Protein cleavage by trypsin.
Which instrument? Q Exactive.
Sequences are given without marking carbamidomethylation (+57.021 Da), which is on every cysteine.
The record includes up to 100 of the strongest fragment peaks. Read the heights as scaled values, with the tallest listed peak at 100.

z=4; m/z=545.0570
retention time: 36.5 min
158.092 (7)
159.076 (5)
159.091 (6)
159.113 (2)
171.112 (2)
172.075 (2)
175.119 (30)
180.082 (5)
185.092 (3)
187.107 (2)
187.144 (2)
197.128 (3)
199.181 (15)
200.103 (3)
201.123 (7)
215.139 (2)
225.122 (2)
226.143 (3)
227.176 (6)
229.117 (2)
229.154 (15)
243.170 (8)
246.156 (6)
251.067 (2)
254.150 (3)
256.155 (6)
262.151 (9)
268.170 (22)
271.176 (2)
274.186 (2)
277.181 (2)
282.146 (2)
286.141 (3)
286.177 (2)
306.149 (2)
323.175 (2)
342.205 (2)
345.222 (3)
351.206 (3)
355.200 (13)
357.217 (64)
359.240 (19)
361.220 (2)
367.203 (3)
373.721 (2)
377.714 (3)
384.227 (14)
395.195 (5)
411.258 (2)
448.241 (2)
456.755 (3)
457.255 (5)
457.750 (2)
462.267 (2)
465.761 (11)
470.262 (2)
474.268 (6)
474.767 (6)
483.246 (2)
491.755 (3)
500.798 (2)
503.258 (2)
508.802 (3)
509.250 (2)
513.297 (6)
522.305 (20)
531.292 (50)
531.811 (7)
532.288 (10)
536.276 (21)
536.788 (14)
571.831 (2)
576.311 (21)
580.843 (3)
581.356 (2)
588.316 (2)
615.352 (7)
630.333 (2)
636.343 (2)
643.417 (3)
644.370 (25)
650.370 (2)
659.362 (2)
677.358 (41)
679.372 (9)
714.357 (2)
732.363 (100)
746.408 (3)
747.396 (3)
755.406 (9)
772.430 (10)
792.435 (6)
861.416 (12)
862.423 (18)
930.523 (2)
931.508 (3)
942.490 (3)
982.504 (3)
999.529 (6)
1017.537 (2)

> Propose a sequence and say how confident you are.
QGKPHVVTTIVSSAQLGDIAR - high, 99%

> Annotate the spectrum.
y1 = 175.119, y2 = 246.156, y3 = 359.240, y4 = 474.268, y5 = 531.292, y6 = 644.370, y7 = 772.430, y9^2 = 465.761, y10 = 1017.537, y12^2 = 615.352, b7^2 = 373.721, b9^2 = 474.767, b11^2 = 580.843, y7-NH3 = 755.406, y7-H2O^2 = 377.714, y9-H2O^2 = 456.755, y10-H2O = 999.529, b6-NH3 = 630.333, b9-H2O = 930.523, b9-NH3 = 931.508, b10-H2O^2 = 522.305, b11-H2O^2 = 571.831, b13-NH3^2 = 659.362, a2 = 158.092, int(LGD) = 286.141

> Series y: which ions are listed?
y1, y2, y3, y4, y5, y6, y7, y9, y10 and y12.

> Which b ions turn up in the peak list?
b7, b9 and b11.